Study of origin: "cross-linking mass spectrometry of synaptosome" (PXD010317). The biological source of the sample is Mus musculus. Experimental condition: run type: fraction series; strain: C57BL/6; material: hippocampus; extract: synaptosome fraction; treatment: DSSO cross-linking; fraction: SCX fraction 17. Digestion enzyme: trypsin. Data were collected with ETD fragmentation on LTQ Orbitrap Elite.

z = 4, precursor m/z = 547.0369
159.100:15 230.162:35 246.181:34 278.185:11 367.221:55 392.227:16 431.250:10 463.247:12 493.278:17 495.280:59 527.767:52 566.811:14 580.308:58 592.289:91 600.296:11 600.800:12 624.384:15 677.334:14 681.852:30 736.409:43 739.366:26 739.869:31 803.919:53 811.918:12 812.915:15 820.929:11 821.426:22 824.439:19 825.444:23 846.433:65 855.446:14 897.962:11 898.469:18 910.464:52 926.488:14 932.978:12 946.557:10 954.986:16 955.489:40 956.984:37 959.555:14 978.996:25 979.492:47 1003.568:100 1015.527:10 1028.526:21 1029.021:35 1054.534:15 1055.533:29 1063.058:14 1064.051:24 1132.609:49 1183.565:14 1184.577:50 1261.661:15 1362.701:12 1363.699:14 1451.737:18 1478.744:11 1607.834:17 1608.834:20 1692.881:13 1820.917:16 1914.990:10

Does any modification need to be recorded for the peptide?
Nope.

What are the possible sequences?
1. LFNTSRIPGEETDTIQHVK 99%

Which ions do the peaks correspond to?
246.181 [y(2)], 624.384 [y(5)], 230.162 [z(2)], 367.221 [z(3)], 495.280 [z(4)], 824.439 [z(7)], 463.247 [z(8)²⁺], 1054.534 [z(9)], 527.767 [z(9)²⁺], 1183.565 [z(10)], 592.289 [z(10)²⁺], 803.919 [z(14)²⁺], 897.962 [z(16)²⁺], 954.986 [z(17)²⁺], 278.185 [c(2)], 392.227 [c(3)], 493.278 [c(4)], 580.308 [c(5)], 736.409 [c(6)], 1003.568 [c(9)], 1132.609 [c(10)], 566.811 [c(10)²⁺], 1261.661 [c(11)], 1362.701 [c(12)], 681.852 [c(12)²⁺], 739.366 [c(13)²⁺], 846.433 [c(15)²⁺], 910.464 [c(16)²⁺], 978.996 [c(17)²⁺], 1028.526 [c(18)²⁺], 825.444 [z(7)+H], 926.488 [z(8)+H], 1055.533 [z(9)+H], 1184.577 [z(10)+H], 1451.737 [z(13)+H], 1607.834 [z(14)+H], 739.869 [c(13)²⁺ isotope], 898.469 [z(16)²⁺ isotope], 979.492 [c(17)²⁺ isotope], 1029.021 [c(18)²⁺ isotope], 1363.699 [c(12) isotope], 1608.834 [z(14)+H isotope]

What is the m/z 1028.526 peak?
The peak at m/z 1028.526 is c(18)²⁺: the first 18 residues (LFNTSRIPGEETDTIQHV), charge 2+.

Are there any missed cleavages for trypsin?
1, namely after R6.

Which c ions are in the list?
c2, c3, c4, c5, c6, c9, c10, c11, c12, c13, c15, c16, c17 and c18.

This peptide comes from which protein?
Carnitine O-palmitoyltransferase 1, liver isoform (Cpt1a, P97742), residues 311 to 329.